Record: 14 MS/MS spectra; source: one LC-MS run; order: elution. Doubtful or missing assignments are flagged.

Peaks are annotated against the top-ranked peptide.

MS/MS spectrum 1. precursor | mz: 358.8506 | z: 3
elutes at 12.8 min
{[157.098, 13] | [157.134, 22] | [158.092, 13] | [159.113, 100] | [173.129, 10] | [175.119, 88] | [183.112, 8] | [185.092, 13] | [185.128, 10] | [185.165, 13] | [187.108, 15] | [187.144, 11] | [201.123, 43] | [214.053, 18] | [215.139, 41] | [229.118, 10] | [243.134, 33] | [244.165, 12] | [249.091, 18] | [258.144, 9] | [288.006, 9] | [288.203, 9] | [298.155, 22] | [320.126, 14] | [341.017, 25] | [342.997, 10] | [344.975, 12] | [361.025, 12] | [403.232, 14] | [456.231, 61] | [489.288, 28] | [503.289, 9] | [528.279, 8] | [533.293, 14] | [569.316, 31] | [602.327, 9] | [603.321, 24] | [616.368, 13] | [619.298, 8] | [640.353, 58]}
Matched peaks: y1 = 175.119 | y4 = 456.231 | y5 = 569.316 | y6 = 640.353 | b2 = 187.108 | y1-NH3 = 158.092 | a2 = 159.113 | int. AI-CO = 157.134 | int. VT-CO = 173.129 | int. VT-H2O = 183.112 | int. AI = 185.128 | int. VT = 201.123 | int. TM[Oxidation] = 249.091 | int. IGS = 258.144 | int. TM[Oxidation]A = 320.126
Top candidate: SVTM[Oxidation]AIGSHR
Estimated confidence: very strong, 99%
PTMs: oxidation on M4 | Precursor mass error: +1.1 ppm | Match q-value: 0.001

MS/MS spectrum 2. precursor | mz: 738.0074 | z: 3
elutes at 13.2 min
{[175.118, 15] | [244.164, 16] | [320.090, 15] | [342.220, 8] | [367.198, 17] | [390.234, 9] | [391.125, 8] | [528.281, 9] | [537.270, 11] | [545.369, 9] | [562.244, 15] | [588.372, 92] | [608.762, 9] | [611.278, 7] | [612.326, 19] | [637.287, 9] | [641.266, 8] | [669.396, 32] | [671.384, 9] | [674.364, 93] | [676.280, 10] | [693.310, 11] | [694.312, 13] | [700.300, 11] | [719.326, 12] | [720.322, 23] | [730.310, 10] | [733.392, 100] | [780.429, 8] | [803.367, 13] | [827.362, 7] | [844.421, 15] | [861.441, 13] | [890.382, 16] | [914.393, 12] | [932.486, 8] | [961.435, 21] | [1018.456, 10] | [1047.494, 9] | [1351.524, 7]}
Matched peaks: y4 = 390.234 | y5 = 537.270 | y7 = 733.392 | y7++ = 367.198 | y8 = 861.441 | b5 = 528.281 | y7-CH4SO = 669.396 | y8-NH3 = 844.421
Top candidate: KAQEAMQ[Deamidated]SAGMDTQPVM[Oxidation]TAAK via the M+1 peak
Estimated confidence: moderate, 65%
Close rivals: KAQEAMQSAGMDTQPVM[Oxidation]TAAK via the M+2 peak, very weak, 10%; KAQ[Deamidated]EAMQSAGMDTQPVM[Oxidation]TAAK via the M+1 peak, very weak, 5%; none of these, very weak, 20%

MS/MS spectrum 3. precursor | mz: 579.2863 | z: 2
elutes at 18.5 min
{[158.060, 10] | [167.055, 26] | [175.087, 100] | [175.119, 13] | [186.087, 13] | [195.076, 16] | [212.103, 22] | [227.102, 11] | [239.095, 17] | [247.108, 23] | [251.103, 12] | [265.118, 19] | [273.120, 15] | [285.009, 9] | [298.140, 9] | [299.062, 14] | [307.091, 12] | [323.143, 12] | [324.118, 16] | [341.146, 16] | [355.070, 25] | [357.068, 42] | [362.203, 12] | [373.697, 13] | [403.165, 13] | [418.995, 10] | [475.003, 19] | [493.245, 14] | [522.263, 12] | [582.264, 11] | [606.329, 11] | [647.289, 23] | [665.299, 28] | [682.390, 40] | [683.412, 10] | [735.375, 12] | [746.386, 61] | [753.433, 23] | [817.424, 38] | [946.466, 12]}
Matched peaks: y1 = 175.119 | y6 = 746.386 | y6++ = 373.697 | y7 = 817.424 | y8 = 946.466 | y9++ = 522.263 | b2 = 212.103 | b3 = 341.146 | y2-NH3 = 273.120 | y6-CH4SO = 682.390 | b2-NH3 = 195.076 | b3-NH3 = 324.118 | int. PEA = 298.140
Top candidate: NPEAPVM[Oxidation]LDR
Estimated confidence: strong, 95%
PTMs: oxidation on M7 | Precursor mass error: +2.9 ppm | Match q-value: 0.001

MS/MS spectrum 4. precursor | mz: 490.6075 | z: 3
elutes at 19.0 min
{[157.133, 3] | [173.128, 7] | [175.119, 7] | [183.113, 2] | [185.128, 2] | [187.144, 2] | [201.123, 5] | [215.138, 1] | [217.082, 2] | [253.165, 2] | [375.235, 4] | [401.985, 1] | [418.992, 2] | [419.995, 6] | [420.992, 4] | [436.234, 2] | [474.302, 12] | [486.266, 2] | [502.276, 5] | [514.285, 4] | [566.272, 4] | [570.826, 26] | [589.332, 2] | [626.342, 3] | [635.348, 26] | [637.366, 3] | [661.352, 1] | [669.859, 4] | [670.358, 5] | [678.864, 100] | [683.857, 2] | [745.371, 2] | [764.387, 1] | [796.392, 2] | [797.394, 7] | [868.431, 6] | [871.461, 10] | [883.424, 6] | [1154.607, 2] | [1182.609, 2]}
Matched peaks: y1 = 175.119 | y3 = 375.235 | y4 = 474.302 | y5 = 589.332 | y8 = 871.461 | y8++ = 436.234 | y9++ = 514.285 | y10++ = 570.826 | y11++ = 635.348 | y12++ = 678.864 | b2 = 201.123 | y11-H2O++ = 626.342 | y12-H2O++ = 669.859 | b2-H2O = 183.113 | a2 = 173.128 | int. SE = 217.082 | int. SEIR = 486.266 | y12-H2O++ iso1 = 670.358
Top candidate: ISEIRPGQDVTVR
Estimated confidence: very strong, 99%
PTMs: none | Precursor mass error: +0.6 ppm | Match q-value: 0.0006

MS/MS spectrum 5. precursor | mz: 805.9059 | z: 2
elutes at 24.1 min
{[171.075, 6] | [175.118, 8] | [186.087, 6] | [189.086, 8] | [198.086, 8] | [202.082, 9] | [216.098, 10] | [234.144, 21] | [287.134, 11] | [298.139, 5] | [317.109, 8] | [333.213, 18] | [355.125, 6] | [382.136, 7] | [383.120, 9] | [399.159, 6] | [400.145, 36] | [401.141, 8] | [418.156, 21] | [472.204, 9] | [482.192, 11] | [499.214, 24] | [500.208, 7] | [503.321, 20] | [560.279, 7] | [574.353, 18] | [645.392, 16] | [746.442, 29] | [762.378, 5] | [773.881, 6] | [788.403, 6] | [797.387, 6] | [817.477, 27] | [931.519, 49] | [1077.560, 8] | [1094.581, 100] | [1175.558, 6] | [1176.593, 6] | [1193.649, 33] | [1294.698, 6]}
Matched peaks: y2 = 234.144 | y3 = 333.213 | y5 = 503.321 | y6 = 574.353 | y7 = 645.392 | y8 = 746.442 | y9 = 817.477 | y10 = 931.519 | y11 = 1094.581 | y12 = 1193.649 | y13 = 1294.698 | b2 = 202.082 | b3 = 317.109 | b4 = 418.156 | y11-NH3 = 1077.560 | b4-H2O = 400.145 | b5-H2O = 499.214 | parent-NH3++ = 797.387 | int. NA = 186.087 | int. NAT = 287.134
Top candidate: SNN[Deamidated]TVYNATAAGIVSK
Estimated confidence: strong, 85%
Close rivals: SN[Deamidated]NTVYNATAAGIVSK, very weak, 15%
PTMs: deamidation on N3 | Precursor mass error: +1.5 ppm | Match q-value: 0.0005 | Protein match: Cytochrome f (petA, Q3C1I8)

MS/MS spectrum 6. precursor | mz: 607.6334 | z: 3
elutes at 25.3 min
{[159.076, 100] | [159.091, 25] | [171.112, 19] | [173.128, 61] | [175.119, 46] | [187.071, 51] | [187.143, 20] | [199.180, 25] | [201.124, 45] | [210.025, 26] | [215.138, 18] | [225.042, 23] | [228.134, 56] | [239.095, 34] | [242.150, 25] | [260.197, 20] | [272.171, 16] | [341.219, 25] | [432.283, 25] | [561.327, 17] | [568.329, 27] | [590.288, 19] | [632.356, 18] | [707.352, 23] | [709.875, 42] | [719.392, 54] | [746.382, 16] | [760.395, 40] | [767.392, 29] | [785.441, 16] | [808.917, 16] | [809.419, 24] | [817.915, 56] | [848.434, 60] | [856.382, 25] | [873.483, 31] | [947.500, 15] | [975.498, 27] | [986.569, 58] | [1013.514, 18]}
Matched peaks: y2 = 260.197 | y4 = 432.283 | y5 = 561.327 | y6 = 632.356 | y7 = 719.392 | y8 = 848.434 | y9 = 947.500 | y13++ = 709.875 | y14++ = 767.392 | y15++ = 817.915 | b2 = 187.071 | y15-H2O++ = 808.917 | b8-H2O = 856.382 | a2 = 159.076 | int. TL-CO = 187.143 | int. TL = 215.138 | y15-H2O++ iso1 = 809.419
Top candidate: DATDDKVT[Formyl]VESAEATLK
Estimated confidence: moderate, 80%
Close rivals: none of these, very weak, 20%

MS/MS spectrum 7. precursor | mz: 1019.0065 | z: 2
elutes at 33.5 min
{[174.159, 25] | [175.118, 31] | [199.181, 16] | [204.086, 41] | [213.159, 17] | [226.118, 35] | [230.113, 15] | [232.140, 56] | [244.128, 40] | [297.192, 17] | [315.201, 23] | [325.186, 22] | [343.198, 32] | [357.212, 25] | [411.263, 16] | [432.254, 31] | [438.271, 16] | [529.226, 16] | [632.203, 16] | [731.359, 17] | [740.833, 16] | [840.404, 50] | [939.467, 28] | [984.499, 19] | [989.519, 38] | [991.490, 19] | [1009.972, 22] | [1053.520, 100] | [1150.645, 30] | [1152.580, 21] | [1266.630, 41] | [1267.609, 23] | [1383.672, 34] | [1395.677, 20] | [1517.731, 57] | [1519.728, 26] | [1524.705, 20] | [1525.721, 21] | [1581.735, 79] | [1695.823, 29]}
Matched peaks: y1 = 175.118 | y2 = 232.140 | y7 = 840.404 | y8 = 939.467 | y9 = 1053.520 | y10 = 1152.580 | y11 = 1266.630 | y12 = 1395.677 | y13 = 1524.705 | y14 = 1581.735 | b3 = 244.128 | b4 = 343.198 | b10 = 984.499 | b3-H2O = 226.118 | b4-H2O = 325.186 | b5-H2O = 438.271 | b13-NH3 = 1267.609 | a4 = 315.201 | int. VL = 213.159 | int. GSVL = 357.212 | y13 iso1 = 1525.721
Top candidate: VGSVLGEENVNVSFM[Carbamidomethyl]SVGR
Estimated confidence: moderate, 70%
Close rivals: none of these, very weak, 30%

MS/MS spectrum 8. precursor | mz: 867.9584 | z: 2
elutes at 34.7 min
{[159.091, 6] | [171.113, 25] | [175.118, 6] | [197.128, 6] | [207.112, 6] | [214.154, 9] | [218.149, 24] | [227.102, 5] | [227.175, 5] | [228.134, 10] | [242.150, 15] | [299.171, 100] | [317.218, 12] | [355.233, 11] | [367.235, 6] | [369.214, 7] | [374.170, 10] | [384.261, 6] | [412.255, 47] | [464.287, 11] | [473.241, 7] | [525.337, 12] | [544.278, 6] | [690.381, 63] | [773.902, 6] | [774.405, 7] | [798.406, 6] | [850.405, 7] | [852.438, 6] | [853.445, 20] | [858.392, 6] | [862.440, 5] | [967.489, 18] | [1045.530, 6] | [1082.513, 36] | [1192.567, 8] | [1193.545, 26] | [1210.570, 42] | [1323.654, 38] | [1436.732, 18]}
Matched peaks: y2 = 218.149 | y3 = 317.218 | y4 = 464.287 | y6 = 690.381 | y7 = 853.445 | y8 = 967.489 | y9 = 1082.513 | y10 = 1210.570 | y11 = 1323.654 | b4 = 412.255 | b5 = 525.337 | b9 = 1045.530 | y10-H2O = 1192.567 | y10-NH3 = 1193.545 | a4 = 384.261 | int. VA = 171.113 | int. LQ-CO = 214.154 | int. PE = 227.102 | int. QV = 228.134 | int. LQ = 242.150 | int. PEF = 374.170 | int. PEFV = 473.241 | int. PEFVA = 544.278
Top candidate: ALQVLQDNYPEFVAK
Estimated confidence: moderate, 75%
Close rivals: none of these, very weak, 25%

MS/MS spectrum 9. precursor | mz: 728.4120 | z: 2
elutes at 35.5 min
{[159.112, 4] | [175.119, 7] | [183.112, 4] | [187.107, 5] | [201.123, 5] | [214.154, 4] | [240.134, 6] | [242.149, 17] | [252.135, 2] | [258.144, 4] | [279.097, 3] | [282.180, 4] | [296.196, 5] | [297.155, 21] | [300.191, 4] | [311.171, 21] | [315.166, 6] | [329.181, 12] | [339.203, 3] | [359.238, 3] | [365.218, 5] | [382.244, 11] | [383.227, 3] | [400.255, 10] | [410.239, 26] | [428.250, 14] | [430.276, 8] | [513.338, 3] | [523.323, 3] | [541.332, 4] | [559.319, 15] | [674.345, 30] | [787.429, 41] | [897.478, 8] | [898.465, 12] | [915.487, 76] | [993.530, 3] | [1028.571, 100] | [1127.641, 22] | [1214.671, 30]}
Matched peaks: y1 = 175.119 | y3 = 359.238 | y4 = 430.276 | y5 = 559.319 | y6 = 674.345 | y7 = 787.429 | y8 = 915.487 | y9 = 1028.571 | y10 = 1127.641 | y11 = 1214.671 | b3 = 242.149 | b4 = 329.181 | b5 = 428.250 | b6 = 541.332 | y8-H2O = 897.478 | y8-NH3 = 898.465 | b4-H2O = 311.171 | b5-H2O = 410.239 | b6-H2O = 523.323 | a3 = 214.154 | a5 = 400.255 | a6 = 513.338 | int. SV-CO = 159.112 | int. IS-H2O = 183.112 | int. SV = 187.107 | int. IS = 201.123 | int. GIS-H2O = 240.134 | int. GIS = 258.144 | int. ISV-H2O = 282.180 | int. ISV = 300.191
Top candidate: AGISVIQIDEAALR
Estimated confidence: moderate, 75%
Close rivals: none of these, very weak, 25%

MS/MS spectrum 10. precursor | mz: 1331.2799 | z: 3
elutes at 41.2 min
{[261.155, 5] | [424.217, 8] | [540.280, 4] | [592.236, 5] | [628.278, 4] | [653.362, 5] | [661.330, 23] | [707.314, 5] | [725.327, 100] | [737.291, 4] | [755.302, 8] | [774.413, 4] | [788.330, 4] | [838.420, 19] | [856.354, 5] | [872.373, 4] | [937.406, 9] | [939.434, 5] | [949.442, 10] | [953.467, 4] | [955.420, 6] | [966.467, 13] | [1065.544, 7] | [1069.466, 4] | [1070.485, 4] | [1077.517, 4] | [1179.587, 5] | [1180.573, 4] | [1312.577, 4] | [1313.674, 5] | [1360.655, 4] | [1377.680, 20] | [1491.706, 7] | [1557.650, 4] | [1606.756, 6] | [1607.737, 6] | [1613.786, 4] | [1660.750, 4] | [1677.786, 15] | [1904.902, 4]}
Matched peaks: y2 = 261.155 | y3 = 424.217 | y5 = 628.278 | y6 = 725.327 | y7 = 838.420 | y8 = 966.467 | y9 = 1065.544 | y10 = 1179.587 | y12 = 1377.680 | y13 = 1491.706 | y14 = 1606.756 | y15 = 1677.786 | y17 = 1904.902 | b9 = 939.434 | b14 = 1557.650 | y6-CH4SO = 661.330 | y7-CH4SO = 774.413 | y8-NH3 = 949.442 | y12-CH4SO = 1313.674 | y12-NH3 = 1360.655 | y15-CH4SO = 1613.786 | y15-NH3 = 1660.750 | int. PTNVQ = 540.280 | int. PTNVQL = 653.362
Top candidate: MGGTTQYTVNNQM[Dioxidation]VNATLMNIADNPTNVQLPGM[Oxidation]YNK
Estimated confidence: very weak, 25%
Close rivals: MGGTTQYTVNNQMVNATLM[Dioxidation]NIADNPTNVQLPGM[Oxidation]YNK, very weak, 10%; none of these, moderate, 65%

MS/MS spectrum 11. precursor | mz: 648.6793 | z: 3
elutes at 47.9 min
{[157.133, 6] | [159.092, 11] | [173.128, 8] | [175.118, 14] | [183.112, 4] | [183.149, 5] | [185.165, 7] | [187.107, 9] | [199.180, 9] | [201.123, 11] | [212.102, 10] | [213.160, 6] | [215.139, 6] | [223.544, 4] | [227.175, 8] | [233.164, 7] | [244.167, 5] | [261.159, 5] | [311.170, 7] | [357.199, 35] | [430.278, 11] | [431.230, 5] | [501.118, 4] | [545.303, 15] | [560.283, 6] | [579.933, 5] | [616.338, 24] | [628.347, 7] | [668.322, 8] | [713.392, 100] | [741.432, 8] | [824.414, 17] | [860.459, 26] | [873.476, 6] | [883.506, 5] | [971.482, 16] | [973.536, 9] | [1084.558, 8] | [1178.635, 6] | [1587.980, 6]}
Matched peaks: y1 = 175.118 | y4 = 430.278 | y5 = 545.303 | y6 = 616.338 | y7 = 713.392 | y7++ = 357.199 | y8 = 860.459 | y9 = 973.536 | b2 = 227.175 | b6 = 668.322 | b8 = 824.414 | b9 = 971.482 | b10 = 1084.558 | a2 = 199.180 | int. PN = 212.102 | int. FL-CO = 233.164 | int. FL = 261.159 | int. PNV = 311.170 | int. PNVGFL = 628.347
Top candidate: LLDDPNVGFLFPADAIAR
Estimated confidence: very strong, 99%
PTMs: none | Precursor mass error: +0.4 ppm | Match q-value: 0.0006

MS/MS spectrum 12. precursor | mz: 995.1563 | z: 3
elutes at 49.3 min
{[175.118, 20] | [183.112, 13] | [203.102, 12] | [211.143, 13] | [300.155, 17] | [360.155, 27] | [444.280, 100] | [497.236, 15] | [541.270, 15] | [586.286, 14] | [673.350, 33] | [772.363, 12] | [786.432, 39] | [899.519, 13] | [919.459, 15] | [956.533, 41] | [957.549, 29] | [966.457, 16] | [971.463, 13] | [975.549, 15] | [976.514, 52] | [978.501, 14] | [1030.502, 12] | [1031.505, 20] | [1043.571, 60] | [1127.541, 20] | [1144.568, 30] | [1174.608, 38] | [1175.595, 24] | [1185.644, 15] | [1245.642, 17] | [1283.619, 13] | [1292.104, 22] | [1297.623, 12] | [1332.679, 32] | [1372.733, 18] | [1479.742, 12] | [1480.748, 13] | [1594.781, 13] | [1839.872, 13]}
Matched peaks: y4 = 444.280 | y6 = 673.350 | y7 = 786.432 | y8 = 899.519 | y9 = 956.533 | y10 = 1043.571 | y11 = 1174.608 | y12 = 1245.642 | y13 = 1332.679 | y14 = 1479.742 | y15 = 1594.781 | b2 = 203.102 | b12 = 1030.502 | b13 = 1144.568 | b7-H2O = 586.286 | b13-NH3 = 1127.541 | int. PFD = 360.155 | b12 iso1 = 1031.505 | y14 iso1 = 1480.748
Top candidate: TTSTAAAGAGLQNPFDFSAMSGLLNDPSIK via the M+1 peak
Estimated confidence: strong, 90%
PTMs: none | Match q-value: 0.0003

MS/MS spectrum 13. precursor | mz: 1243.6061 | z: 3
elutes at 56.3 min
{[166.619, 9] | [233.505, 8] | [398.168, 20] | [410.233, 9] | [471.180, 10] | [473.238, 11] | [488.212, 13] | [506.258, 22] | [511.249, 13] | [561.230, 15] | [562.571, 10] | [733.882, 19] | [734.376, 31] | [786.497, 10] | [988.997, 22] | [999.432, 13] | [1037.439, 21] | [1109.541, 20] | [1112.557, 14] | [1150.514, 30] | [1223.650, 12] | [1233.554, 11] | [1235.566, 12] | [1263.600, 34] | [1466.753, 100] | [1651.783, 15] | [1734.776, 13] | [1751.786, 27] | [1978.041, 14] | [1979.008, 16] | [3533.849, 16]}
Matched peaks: y5 = 506.258 | y7 = 734.376 | y10 = 1109.541 | y13 = 1466.753 | y13++ = 733.882 | y18++ = 988.997 | b9 = 1037.439 | b10 = 1150.514 | b11 = 1263.600 | b17 = 1751.786 | b4-NH3 = 471.180 | b17-NH3 = 1734.776 | int. PEGN = 398.168 | int. PFLD = 473.238 | int. PEGNI = 511.249
Top candidate: KEDDGDTYLLLN[Deamidated]GSGATPEGNIPFLDLFDINTGSK via the M+1 peak
Estimated confidence: weak, 45%
Close rivals: KEDDGDTYLLLNGSGATPEGNIPFLDLFDINTGSK via the M+2 peak, very weak, 15%; none of these, weak, 40%

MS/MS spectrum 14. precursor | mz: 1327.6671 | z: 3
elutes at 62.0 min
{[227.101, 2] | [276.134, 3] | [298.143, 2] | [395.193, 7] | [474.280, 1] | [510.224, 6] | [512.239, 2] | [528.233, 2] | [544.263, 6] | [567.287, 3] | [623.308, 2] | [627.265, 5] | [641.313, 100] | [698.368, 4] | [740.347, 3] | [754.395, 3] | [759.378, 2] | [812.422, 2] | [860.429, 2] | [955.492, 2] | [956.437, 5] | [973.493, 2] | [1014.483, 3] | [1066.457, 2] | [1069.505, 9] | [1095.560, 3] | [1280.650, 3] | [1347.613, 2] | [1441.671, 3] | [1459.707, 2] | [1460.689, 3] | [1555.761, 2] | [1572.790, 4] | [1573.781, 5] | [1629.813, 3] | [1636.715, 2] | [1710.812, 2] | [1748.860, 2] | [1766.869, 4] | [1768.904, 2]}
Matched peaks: y5 = 544.263 | y6 = 641.313 | y7 = 754.395 | b2 = 276.134 | b7 = 759.378 | b8 = 860.429 | b9 = 973.493 | b14 = 1459.707 | b15 = 1572.790 | b16 = 1629.813 | y6-H2O = 623.308 | b9-H2O = 955.492 | b15-NH3 = 1555.761 | int. PE = 227.101 | int. PPAE = 395.193 | int. PEDGL = 512.239 | int. PEDGLD = 627.265 | b15 iso1 = 1573.781
Top candidate: FQPESGLTLNSDGILGPLTSELPEDGLDLSEIPPAEDL via the M+2 peak
Estimated confidence: strong, 85%
Close rivals: none of these, very weak, 15%
PTMs: none | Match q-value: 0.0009

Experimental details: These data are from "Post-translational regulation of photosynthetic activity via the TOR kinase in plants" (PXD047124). Sample source (organism): Nicotiana benthamiana. The study asks how TOR kinase regulates the chloroplast ppGpp synthase RSH3. Proteomic runs in Nicotiana benthamiana leaves test proximity labelling of proteins by TurboID-LST8 against a TurboID-YFP control (with or without co-expressed RSH3-GFP, 30 min or 2 h biotin). They also map phosphosites on immunoprecipitated RSH3 N-terminal region-GFP after TOR inhibition with AZD-8055 or a mock control. The sample: material: leaf; treatment: biotin labelling; time: 2 h; extract: streptavidin enrichment of biotinylated proteins. Digested with trypsin. Instrument used: Q Exactive. Fragmentation used: HCD.